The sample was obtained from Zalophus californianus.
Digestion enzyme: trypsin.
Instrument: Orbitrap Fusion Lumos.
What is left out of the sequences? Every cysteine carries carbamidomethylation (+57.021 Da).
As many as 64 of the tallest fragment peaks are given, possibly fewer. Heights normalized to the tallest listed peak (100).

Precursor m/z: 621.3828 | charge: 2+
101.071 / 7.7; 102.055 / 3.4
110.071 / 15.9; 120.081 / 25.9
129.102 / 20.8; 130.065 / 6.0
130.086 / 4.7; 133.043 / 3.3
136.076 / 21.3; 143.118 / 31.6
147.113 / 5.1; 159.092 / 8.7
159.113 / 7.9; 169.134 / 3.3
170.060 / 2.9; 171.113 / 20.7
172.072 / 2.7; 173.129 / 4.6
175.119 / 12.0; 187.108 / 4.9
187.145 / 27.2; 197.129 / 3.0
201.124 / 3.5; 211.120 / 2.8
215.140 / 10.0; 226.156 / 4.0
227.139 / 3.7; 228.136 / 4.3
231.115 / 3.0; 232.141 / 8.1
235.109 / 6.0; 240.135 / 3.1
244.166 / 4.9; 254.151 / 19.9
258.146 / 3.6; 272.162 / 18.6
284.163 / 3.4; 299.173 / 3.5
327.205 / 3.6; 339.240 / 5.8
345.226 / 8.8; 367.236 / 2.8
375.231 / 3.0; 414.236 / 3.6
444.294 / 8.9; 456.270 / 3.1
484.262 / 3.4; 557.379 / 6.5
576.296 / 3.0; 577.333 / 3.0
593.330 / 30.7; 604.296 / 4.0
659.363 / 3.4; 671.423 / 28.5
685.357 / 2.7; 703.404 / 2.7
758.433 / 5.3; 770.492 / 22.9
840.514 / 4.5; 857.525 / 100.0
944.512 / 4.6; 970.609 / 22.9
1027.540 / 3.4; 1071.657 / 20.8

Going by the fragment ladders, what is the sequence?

Precursor: m/z 621.3828; charge: 2+; neutral mass: 1240.751 Da.

The y-ion series, read from the C-terminus, with a start of 19.018 (water plus a proton):
y1 175.119: +156.101 = R
y2 232.141: +57.022 = G
y3 345.226: +113.085 = L/I
y4 444.294: +99.068 = V
y5 557.379: +113.085 = L/I
y6 671.423: +114.044 = N
y7 770.492: +99.069 = V
y8 857.525: +87.033 = S
y9 970.609: +113.084 = L/I
y10 1071.657: +101.048 = T
Last y -> MH+ (whole peptide): 170.10 = a gap consistent with A + V, or G + L/I

In the b series, reading runs from the N-terminus and begins at a proton (1.007):
b2 171.113: +170.106 = a gap consistent with A + V, or G + L/I
b3 272.162: +101.049 = T

Reading, N- to C-terminus: [170.106]TLSVNLVLGR (unresolved stretches are given as masses). Mass does not tell L from I, so L stands for either.

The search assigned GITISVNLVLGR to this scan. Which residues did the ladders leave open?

170.106 = GI (calculated 170.106)
Its calculated mass is 1240.750 Da, and the precursor gives 1240.751.

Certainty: very strong, 99%
Annotated peaks: 857.525 [y8], 143.118 [a2], 671.423 [y6], 187.145 [int(IT-CO)], 770.492 [y7], 970.609 [y9], 1071.657 [y10], 171.113 [b2], 254.151 [b3-H2O], 272.162 [b3], 175.119 [y1], 215.140 [int(IT)], 444.294 [y4], 345.226 [y3], 232.141 [y2], 159.113 [int(SV-CO)], 557.379 [y5], 187.108 [int(SV)], 244.166 [a3], 173.129 [int(IS-CO)], 228.136 [int(NL)], 327.205 [int(VNL)], 414.236 [int(ISVN)], 201.124 [int(IS)], 197.129 [int(IT-H2O)], 367.236 [b4-H2O]